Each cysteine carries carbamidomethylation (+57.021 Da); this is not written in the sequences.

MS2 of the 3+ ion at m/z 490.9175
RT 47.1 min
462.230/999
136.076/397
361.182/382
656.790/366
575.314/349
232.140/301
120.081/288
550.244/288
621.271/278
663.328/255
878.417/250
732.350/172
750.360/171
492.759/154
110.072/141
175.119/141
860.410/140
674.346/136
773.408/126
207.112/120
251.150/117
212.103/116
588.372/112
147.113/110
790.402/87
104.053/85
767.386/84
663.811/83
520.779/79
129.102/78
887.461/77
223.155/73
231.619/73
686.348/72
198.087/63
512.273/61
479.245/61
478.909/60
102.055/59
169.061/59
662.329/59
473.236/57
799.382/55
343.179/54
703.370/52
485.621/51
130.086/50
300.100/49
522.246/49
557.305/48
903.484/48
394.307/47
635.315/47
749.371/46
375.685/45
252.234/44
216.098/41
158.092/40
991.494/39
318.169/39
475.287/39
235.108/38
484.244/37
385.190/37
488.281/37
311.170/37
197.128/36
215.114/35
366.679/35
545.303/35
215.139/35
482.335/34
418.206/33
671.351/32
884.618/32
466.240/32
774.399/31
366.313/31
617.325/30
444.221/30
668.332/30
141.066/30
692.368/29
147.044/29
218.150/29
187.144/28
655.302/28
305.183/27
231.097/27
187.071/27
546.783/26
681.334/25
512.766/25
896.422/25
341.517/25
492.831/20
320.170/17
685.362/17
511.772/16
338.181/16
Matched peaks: {"175.119": "y1", "232.140": "y2", "361.182": "y3", "462.230": "y4", "231.619": "y4++", "575.314": "y5", "703.370": "y6", "790.402": "y7", "903.484": "y8", "520.779": "y9++", "671.351": "y12++", "187.071": "b2", "681.334": "b6", "896.422": "b8", "158.092": "y1-NH3", "215.114": "y2-NH3", "444.221": "y4-H2O", "557.305": "y5-H2O", "685.362": "y6-H2O", "686.348": "y6-NH3", "511.772": "y9-H2O++", "169.061": "b2-H2O", "300.100": "b3-H2O", "550.244": "b5-H2O", "663.328": "b6-H2O", "750.360": "b7-H2O", "375.685": "b7-H2O++", "878.417": "b8-H2O", "991.494": "b9-H2O", "546.783": "b10-H2O++", "102.055": "a1", "187.144": "int LT-CO", "197.128": "int LT-H2O", "198.087": "int SQ-H2O", "215.139": "int LT", "216.098": "int SQ", "223.155": "int IH-CO", "231.097": "int TE", "251.150": "int IH", "320.170": "int HIS-H2O", "338.181": "int HIS", "466.240": "int HISQ", "104.053": "immonium M", "110.072": "immonium H"}
Likeliest peptide: EGMIHISQLTEGR
Confidence in the match: secure
Other candidates: -
Formula: C61H103N19O21S
Mass error: +0.7 ppm
Explained intensity: 52%
Cleavages seen: 11 of 12
Protein's organism: Synechocystis sp.
Neutral mass: 1469.731 Da
Residues whose order the peaks leave open: M3-I4

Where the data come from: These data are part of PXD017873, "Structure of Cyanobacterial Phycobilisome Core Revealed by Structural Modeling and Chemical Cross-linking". Taxon: Synechocystis sp. PCC 6803 substr. GT-S. Conditions of this sample: treatment: BS3 chemical cross-linking. The peptides come from proteins digested with trypsin. Which instrument? Q Exactive HF.